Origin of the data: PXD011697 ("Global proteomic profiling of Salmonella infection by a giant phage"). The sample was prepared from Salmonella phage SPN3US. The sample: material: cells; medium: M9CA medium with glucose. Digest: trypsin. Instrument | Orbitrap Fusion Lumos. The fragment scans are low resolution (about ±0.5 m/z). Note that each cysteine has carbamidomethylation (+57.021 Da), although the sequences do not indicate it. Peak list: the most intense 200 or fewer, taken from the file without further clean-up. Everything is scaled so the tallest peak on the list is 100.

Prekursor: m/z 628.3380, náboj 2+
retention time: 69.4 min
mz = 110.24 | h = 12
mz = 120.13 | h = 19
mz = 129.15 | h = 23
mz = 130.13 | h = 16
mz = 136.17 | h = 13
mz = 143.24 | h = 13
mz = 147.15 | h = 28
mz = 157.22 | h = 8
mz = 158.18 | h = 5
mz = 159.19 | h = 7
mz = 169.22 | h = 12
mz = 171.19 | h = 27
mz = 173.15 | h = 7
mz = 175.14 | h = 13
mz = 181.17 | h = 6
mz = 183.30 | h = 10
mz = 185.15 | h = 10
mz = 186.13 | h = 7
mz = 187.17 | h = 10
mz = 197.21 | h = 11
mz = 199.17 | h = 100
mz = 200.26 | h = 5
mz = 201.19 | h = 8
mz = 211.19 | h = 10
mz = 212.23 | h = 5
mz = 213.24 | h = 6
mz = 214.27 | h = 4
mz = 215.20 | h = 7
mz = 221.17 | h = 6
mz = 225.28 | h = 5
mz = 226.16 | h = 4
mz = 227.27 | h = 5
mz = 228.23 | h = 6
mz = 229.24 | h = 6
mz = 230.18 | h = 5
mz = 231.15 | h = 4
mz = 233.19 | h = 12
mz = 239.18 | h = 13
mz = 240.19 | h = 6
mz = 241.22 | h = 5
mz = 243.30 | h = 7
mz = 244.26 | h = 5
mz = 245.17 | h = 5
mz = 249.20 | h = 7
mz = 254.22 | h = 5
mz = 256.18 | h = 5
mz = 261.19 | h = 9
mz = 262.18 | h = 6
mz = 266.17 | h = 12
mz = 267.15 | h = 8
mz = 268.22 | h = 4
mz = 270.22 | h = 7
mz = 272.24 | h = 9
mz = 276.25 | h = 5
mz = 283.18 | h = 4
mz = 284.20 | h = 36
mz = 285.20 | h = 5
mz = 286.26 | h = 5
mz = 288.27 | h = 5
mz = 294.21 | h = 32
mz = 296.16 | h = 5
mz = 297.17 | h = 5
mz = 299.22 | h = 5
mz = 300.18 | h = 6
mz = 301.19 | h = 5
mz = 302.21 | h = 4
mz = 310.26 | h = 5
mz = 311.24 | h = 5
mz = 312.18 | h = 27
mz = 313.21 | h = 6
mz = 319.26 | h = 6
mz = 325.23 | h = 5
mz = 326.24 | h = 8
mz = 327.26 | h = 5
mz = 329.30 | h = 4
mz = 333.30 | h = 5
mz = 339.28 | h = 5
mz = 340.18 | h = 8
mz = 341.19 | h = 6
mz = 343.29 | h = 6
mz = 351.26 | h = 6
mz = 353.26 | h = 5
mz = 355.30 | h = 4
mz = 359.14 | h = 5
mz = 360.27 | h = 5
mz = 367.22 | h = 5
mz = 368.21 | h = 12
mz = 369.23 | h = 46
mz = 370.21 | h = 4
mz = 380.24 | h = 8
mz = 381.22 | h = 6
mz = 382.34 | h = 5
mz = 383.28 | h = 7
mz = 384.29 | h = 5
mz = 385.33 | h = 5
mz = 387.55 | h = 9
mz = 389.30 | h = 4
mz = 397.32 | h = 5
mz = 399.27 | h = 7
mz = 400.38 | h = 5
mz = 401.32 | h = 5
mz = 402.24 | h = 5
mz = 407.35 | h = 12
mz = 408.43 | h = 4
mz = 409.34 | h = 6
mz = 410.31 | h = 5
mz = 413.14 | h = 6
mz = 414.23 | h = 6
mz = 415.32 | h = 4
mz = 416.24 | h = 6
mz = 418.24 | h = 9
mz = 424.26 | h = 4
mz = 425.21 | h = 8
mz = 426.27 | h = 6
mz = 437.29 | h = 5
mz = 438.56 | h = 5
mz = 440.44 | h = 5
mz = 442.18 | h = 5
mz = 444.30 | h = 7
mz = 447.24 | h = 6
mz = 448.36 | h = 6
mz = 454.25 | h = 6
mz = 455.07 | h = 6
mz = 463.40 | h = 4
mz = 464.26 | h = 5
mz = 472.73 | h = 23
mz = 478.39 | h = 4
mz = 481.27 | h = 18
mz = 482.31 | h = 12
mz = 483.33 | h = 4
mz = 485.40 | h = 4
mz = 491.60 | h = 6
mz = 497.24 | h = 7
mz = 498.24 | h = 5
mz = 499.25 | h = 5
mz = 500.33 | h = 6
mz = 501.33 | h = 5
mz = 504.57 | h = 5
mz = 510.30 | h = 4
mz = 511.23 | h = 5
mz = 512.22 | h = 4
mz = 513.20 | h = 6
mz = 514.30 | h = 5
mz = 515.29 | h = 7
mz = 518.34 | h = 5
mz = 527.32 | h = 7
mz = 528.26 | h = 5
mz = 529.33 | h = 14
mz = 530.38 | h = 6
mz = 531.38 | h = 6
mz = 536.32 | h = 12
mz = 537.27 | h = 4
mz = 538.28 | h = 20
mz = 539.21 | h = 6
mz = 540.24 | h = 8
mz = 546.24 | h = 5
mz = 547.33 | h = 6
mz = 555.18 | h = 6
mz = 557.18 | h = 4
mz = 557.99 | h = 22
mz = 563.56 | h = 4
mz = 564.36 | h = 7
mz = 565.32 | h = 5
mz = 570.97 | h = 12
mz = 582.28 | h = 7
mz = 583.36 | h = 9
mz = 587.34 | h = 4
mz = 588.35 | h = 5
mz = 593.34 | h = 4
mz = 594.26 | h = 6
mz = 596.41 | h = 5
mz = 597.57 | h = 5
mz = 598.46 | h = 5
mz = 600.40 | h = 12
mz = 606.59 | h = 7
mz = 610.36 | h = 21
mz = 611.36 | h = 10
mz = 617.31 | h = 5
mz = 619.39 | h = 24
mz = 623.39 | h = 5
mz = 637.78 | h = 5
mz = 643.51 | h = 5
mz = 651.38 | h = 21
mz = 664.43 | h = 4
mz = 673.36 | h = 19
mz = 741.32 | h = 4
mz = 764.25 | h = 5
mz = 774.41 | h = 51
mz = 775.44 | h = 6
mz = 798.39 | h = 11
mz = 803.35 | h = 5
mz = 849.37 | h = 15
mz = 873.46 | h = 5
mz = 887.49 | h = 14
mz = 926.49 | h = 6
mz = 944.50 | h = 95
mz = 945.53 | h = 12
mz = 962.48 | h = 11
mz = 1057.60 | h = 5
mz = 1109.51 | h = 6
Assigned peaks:
- b_2, 199.17
- y_8, 944.50
- y_6, 774.41
- b_4, 369.23
- a_3, 284.20
- y_2, 294.21
- y_1, 147.15
- b_3, 312.18
- a_2, 171.19
- parent-H2O++, 619.39
- y_1-H2O, 129.15
- y_8++ or b_9-H2O++, 472.73
- y_10++, 557.99
- Imm-F, 120.13
- y_5, 673.36
- b_8, 849.37
- y_9++, 529.33
- y_7, 887.49
- y_3, 407.35
- y_4, 536.32
- y_8 isotope, 945.53
- b_9, 962.48
- b_6, 583.36
- y_6 isotope, 775.44
- y_8-H2O, 926.49
- b_10, 1109.51
- y_9, 1057.60
- y_3 isotope, 408.43
- y_4 isotope, 537.27
- b_4 isotope, 370.21
First choice: [+26.0157]-DGIGITHEIFK, fairly high, 85%
Precursor mass error: +0.5 ppm | Share of listed intensity explained: 39% | Backbone bonds with an ion: 10 of 10 | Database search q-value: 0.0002 | Protein: Putative virion structural protein 2 (SPN3US_0048, G5DEE1) | Taxon: Salmonella phage | Residues whose order the peaks leave open: none